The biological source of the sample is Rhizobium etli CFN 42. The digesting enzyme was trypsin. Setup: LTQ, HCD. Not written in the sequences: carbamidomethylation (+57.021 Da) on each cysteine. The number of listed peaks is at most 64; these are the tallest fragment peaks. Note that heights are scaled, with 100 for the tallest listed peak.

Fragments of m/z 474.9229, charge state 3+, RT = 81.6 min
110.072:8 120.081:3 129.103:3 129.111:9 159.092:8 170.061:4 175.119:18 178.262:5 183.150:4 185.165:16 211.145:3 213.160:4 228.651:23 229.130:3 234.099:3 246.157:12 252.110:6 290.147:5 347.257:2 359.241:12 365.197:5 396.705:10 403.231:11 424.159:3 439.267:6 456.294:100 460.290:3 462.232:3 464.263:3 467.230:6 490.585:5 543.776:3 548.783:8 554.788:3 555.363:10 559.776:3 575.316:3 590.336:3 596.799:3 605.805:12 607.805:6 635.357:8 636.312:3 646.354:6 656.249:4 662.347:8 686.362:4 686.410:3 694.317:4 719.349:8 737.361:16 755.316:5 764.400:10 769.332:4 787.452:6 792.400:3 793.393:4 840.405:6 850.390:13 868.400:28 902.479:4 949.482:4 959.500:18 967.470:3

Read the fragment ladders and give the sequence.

The precursor is at m/z 474.9229, its charge is 3+, and its neutral mass is 1421.747 Da.

Take water plus a proton (19.018) as the start and read the y series from the C-terminus:
y1 175.119: +156.101 = R
y2 246.157: +71.038 = A
y3 359.241: +113.084 = L/I
y4 456.294: +97.053 = P
y5 555.363: +99.069 = V
y6 686.410: +131.047 = M
y7 787.452: +101.042 = T
y8 902.479: +115.027 = D
y9 959.500: +57.021 = G
Last y ion to MH+: 463.25 = unidentified residues

The b ladder begins at 1.007 (a proton) and is read from the N-terminus:
b2 213.160: +212.153 = a gap consistent with L/I + V
b? 464.263: +251.103 = a gap consistent with H + N
b? 636.312: +172.049 = a gap consistent with D + G
b? 737.361: +101.049 = T
b? 868.400: +131.039 = M
b? 967.470: +99.070 = V

Reading, N- to C-terminus: [212.153][251.103]GDTMVPLAR (unresolved stretches are given as masses). Any L could be I.

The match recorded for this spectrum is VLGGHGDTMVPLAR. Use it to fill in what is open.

VL weighs 212.152, for the gap of 212.153.
GGH weighs 251.102, for the gap of 251.103.
The whole peptide comes to 1421.745 Da, against 1421.747 measured.

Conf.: 99%
Interpreted peaks:
* 456.294 = y4
* 868.400 = b9
* 228.651 = y4(2+)
* 175.119 = y1
* 959.500 = y9
* 737.361 = b8
* 185.165 = a2
* 850.390 = b9-H2O
* 246.157 = y2
* 605.805 = y12(2+)
* 359.241 = y3
* 555.363 = y5
* 110.072 = imm H
* 719.349 = b8-H2O
* 662.347 = y13(2+)
* 548.783 = y10(2+)
* 787.452 = y7
* 439.267 = y4-NH3
* 840.405 = a9
* 252.110 = GGH internal
* 365.197 = LGGH internal
* 183.150 = PL-CO internal
* 902.479 = y8
* 213.160 = b2
* 596.799 = y12-H2O(2+)
* 967.470 = b10
* 636.312 = b7
* 464.263 = b5
* 229.130 = y2-NH3
* 211.145 = PL internal
* 686.410 = y6